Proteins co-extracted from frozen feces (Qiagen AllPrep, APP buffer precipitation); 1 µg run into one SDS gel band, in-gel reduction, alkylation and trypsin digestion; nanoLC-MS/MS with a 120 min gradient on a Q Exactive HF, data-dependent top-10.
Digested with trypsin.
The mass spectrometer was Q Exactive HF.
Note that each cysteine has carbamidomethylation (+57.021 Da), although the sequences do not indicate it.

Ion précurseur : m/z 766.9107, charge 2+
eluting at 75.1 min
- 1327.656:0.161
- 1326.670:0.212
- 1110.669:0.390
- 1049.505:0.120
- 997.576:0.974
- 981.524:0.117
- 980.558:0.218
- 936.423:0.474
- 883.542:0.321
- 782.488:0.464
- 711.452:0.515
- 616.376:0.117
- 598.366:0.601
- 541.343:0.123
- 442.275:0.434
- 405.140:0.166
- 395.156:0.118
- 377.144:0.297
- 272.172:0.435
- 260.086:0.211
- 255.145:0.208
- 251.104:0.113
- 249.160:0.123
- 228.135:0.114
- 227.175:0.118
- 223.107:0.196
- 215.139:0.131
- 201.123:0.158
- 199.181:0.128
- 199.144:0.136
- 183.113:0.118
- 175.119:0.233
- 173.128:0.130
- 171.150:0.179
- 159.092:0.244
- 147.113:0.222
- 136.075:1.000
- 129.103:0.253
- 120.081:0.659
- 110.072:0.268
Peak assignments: 175.119 y1 +R | 272.172 y2 +P | 442.275 y4 +GL | 541.343 y5 +V | 598.366 y6 +G | 711.452 y7 +L | 782.488 y8 +A | 883.542 y9 +T | 997.576 y10 +N | 1110.669 y11 +L | 260.086 b3 +GDS | 255.145 y2-NH3 | 980.558 y10-NH3 | 405.140 b4-H2O | 223.107 internal SY-CO | 228.135 internal LN | 251.104 internal SY | 136.075 Imm-Y
Putative peptide: GDSYLNTALGVGLPR
Confidence: secure
Mods: none | Elemental formula: C67H109N19O22 | Intensity explained: 60% | Bond coverage: 11 of 14 | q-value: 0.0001 | Precursor neutral mass: 1531.807 Da | Order not shown by the fragments: G1-S3, G12-L13